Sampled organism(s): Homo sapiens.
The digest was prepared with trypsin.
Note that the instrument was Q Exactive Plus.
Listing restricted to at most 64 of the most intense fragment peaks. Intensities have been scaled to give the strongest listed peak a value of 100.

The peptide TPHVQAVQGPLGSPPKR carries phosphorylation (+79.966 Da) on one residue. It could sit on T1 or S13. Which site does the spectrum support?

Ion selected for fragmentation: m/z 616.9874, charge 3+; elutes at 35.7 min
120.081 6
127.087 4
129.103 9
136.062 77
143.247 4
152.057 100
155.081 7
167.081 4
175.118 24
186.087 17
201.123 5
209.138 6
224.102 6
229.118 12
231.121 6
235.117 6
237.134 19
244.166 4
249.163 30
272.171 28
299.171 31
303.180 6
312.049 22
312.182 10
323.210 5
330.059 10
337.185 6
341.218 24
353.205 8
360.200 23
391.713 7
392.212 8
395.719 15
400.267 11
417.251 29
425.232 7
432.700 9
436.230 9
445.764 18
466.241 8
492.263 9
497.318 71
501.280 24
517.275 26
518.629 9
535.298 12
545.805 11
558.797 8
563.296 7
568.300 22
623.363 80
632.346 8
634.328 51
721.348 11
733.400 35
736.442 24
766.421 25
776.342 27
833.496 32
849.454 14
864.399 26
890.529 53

S13 fits b6 at 634.328, y6 at 721.348 and b7 at 733.400; the alternative, T1, fails to. The modification is on S13: TPHVQAVQGPLGS[Phospho]PPKR.

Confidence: almost certain, 99%
Peak identities:
- y1, 175.118
- y3, 400.267
- y4, 497.318
- y4^2+, 249.163
- y6, 721.348
- y8^2+, 466.241
- b5, 563.296
- b6, 634.328
- b7, 733.400
- y6-H3PO4, 623.363
- y6-H3PO4^2+, 312.182
- y7-H3PO4, 736.442
- y8-H3PO4, 833.496
- y8-H3PO4^2+, 417.251
- y9-H3PO4, 890.529
- y9-H3PO4^2+, 445.764
- a5, 535.298
- internal GP-CO, 127.087
- internal GP, 155.081
- internal QG, 186.087
- internal HV-CO, 209.138
- internal PH, 235.117
- internal HV, 237.134
- internal VQA, 299.171
- internal PPK, 323.210
- internal HVQA, 436.230
- internal PHVQAV, 632.346